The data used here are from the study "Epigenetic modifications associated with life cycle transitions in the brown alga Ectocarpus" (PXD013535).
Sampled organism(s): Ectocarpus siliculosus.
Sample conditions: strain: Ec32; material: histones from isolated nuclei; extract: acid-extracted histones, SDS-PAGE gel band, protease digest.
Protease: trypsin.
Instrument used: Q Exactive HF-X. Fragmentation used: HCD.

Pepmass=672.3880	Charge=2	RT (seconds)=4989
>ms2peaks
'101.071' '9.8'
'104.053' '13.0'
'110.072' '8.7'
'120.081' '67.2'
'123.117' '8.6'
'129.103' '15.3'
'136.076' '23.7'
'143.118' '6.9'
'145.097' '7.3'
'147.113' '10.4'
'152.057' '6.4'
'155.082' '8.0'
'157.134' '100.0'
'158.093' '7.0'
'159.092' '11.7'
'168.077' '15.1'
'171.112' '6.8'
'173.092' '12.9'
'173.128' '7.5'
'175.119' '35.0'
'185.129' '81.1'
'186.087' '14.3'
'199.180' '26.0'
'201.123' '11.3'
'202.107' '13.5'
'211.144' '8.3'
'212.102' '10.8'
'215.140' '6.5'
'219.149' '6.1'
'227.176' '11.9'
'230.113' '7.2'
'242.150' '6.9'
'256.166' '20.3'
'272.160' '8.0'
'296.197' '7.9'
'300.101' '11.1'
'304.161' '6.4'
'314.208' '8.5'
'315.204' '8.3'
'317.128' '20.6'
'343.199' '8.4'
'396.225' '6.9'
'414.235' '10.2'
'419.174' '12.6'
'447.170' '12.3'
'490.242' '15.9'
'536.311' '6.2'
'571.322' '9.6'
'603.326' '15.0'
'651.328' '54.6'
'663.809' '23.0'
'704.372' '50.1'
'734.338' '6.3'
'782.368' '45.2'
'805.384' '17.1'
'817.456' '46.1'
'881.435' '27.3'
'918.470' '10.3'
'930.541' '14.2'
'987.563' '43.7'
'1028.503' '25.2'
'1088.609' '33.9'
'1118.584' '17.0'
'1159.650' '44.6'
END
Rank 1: AIATGLITLWER
Conf.: high
Molecular formula: C62H102N16O17; Theoretical neutral mass: 1342.7609 Da; Error: +0.4 ppm; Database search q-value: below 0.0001; Species: Ectocarpus siliculosus; Residues the ladder does not order: A1-I2
Explained peaks: internal GL-CO = 143.12 | internal AT-CO = 145.10 | internal AT-H2O = 155.08 | a(2) = 157.13 | y(1)-NH3 = 158.09 | imm W = 159.09 | internal GL = 171.11 | internal AT = 173.09 | y(1) = 175.12 | b(2) = 185.13 | internal LI-CO = 199.18 | internal ATG-H2O = 212.10 | internal IT = 215.14 | internal LI = 227.18 | internal ATG = 230.11 | b(3) = 256.17 | internal TGL = 272.16 | y(2) = 304.16 | internal IATG = 343.20 | b(5)-H2O = 396.23 | b(5) = 414.24 | y(3) = 490.24 | y(10)-H2O++ = 571.32 | y(4) = 603.33 | y(5) = 704.37 | y(6) = 817.46 | y(7) = 930.54 | y(8) = 987.56 | y(9) = 1088.61 | y(10) = 1159.65
Apparently also in the isolation window: QGMFVMPFMTR (2+), giving b(2) = 186.09 | b(3) = 317.13 | y(5) = 651.33 | y(6) = 782.37 | y(7) = 881.44 | y(8) = 1028.50